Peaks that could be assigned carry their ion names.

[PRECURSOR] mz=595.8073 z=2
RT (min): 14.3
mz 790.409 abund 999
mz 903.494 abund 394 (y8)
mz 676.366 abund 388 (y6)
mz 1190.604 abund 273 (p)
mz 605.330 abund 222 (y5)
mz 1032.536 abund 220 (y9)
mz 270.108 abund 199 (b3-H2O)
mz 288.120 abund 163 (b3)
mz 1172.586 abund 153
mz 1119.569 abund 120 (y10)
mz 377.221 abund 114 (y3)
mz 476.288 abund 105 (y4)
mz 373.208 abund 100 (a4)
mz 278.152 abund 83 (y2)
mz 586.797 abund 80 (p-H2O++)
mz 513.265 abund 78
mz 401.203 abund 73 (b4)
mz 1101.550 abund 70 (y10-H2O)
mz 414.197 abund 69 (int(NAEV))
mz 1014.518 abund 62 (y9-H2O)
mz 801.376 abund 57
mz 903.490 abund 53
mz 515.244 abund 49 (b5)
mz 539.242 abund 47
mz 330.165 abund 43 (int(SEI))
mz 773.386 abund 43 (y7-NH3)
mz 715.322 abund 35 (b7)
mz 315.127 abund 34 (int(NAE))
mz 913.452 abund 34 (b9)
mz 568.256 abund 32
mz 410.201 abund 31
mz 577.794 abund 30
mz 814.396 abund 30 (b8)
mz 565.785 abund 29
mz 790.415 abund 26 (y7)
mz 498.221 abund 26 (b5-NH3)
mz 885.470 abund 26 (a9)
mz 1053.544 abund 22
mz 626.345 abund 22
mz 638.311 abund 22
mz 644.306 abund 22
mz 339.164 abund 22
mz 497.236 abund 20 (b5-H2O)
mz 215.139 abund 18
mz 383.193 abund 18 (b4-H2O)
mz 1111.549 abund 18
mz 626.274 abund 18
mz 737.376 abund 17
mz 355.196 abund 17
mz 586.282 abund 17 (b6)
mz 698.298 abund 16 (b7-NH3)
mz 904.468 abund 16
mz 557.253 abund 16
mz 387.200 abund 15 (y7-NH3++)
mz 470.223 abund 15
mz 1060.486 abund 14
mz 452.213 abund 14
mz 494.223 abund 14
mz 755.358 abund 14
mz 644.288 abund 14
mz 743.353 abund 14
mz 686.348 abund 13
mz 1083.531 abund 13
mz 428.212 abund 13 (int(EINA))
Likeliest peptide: ASEINAEVVMK (confidence 0.99)
Intensity explained: 63% | Bond coverage: 9 of 10 | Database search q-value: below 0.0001 | From protein: Uridylate kinase (pyrH, B2UKM0) | Location: 154-164 | Organism: Akkermansia muciniphila | Observed mass: 1189.600 Da | Order not fixed by the main ion series: M10-K11

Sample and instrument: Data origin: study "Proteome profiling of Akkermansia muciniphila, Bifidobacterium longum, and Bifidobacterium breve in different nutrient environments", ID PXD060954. The sample originates from Akkermansia muciniphila ATCC BAA-835. Recorded for this sample: strain: ATCC BAA-835; treatment: monoculture; medium: BHI base medium; material: cell pellet; time: 24 h. Proteins were cut into peptides with trypsin. Instrument of acquisition: timsTOF Pro.